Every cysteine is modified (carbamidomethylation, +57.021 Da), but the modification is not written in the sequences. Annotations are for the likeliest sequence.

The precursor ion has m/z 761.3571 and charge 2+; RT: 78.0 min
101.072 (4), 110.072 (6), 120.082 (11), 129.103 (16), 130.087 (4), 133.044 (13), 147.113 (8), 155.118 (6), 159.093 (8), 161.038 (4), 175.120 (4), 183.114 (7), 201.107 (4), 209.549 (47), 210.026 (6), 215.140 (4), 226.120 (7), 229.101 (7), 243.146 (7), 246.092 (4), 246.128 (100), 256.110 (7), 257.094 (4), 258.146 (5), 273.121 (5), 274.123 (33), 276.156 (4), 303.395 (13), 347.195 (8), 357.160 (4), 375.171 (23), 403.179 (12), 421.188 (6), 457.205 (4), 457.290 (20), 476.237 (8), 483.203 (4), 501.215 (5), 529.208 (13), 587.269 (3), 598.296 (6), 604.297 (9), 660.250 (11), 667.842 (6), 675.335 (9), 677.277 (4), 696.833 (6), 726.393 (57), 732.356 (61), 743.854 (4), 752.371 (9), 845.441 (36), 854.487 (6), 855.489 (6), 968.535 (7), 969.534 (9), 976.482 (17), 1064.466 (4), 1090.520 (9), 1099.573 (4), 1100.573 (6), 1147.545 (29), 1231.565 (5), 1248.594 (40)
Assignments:
147.113	y1+ +K
276.156	y2+ +E
347.195	y3+ +A
476.237	y4+ +E
604.297	y5+ +Q
675.335	y6+ +A
732.356	y7+ +G
845.441	y8+ +I
976.482	y9+ +M
1090.520	y10+ +N
1147.545	y11+ +G
1248.594	y12+ +T
274.123	b2+ +CL
375.171	b3+ +T
677.277	b6+ +GNM
129.103	y1-H2O+
130.087	y1-NH3+
258.146	y2-H2O+
587.269	y5-NH3+
1231.565	y12-NH3+
256.110	b2-H2O+
357.160	b3-H2O+
529.208	b5-NH3+
660.250	b6-NH3+
133.044	a1+
246.128	a2+
215.140	internal LT
246.092	internal NM
273.121	internal TGN
101.072	imm(Q)
Proposed peptides: {"CLTGNMIGAQEAEK": "99%"}
PTMs: only the fixed ones
Chemical formula: C61H104N18O23S2
Precursor error: +2.2 ppm
Explained intensity: 61%
Bonds covered: 12 of 13
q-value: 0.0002
Protein: Probable enoyl-CoA hydratase, mitochondrial (Echs1, Q7JR58)
Location: 197-210
Protein's organism: Drosophila melanogaster
Specificity: one end was not made by the enzyme
Order taken from the database: C1-L2

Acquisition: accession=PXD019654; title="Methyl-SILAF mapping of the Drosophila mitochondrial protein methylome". The sample was obtained from Drosophila melanogaster. Peptides were generated by digestion with trypsin. Fragmented using HCD.